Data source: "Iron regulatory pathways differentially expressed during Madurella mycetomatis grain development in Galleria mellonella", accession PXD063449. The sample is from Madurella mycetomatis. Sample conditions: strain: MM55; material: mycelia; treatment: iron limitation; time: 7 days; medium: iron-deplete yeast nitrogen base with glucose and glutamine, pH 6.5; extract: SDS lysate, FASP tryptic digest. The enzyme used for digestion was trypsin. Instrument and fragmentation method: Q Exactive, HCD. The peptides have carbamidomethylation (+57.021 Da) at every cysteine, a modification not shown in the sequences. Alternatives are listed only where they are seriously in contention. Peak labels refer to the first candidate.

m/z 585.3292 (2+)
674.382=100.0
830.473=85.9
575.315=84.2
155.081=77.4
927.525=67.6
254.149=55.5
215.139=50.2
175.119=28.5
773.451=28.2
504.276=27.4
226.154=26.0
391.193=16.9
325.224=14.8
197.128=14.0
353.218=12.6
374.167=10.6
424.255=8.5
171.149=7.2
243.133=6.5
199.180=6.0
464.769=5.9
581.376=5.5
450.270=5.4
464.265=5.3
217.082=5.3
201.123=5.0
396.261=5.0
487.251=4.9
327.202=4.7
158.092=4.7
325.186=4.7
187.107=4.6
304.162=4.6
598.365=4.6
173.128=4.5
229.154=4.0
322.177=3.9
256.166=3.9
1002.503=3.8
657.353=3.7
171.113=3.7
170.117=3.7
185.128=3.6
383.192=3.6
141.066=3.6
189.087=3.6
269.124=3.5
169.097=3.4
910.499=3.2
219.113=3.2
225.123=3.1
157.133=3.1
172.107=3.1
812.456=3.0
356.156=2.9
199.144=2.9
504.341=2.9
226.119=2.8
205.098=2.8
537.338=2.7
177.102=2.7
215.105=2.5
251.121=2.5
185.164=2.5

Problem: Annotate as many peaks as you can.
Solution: 175.119 y1+ +R | 304.162 y2+ +E | 391.193 y3+ +S | 504.276 y4+ +L | 575.315 y5+ +A | 674.382 y6+ +V | 773.451 y7+ +V | 830.473 y8+ +G | 927.525 y9+ +P | 464.265 y9++ | 243.133 b2+ +EL | 158.092 y1-NH3+ | 374.167 y3-NH3+ | 487.251 y4-NH3+ | 657.353 y6-NH3+ | 812.456 y8-H2O+ | 910.499 y9-NH3+ | 225.123 b2-H2O+ | 322.177 b3-H2O+ | 215.139 a2+ | 155.081 internal PG | 157.133 internal AL-CO | 171.113 internal VA | 171.149 internal VV-CO | 173.128 internal LS-CO | 185.128 internal AL | 189.087 internal SE-CO | 199.144 internal VV | 201.123 internal LS | 217.082 internal SE | 254.149 internal PGV | 256.166 internal GVV | 327.202 internal GVVA | 353.218 internal PGVV | 424.255 internal PGVVA | 537.338 internal PGVVAL | 464.769 y9++ M+1

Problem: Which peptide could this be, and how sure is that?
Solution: ELPGVVALSER
Certainty: very strong, 99%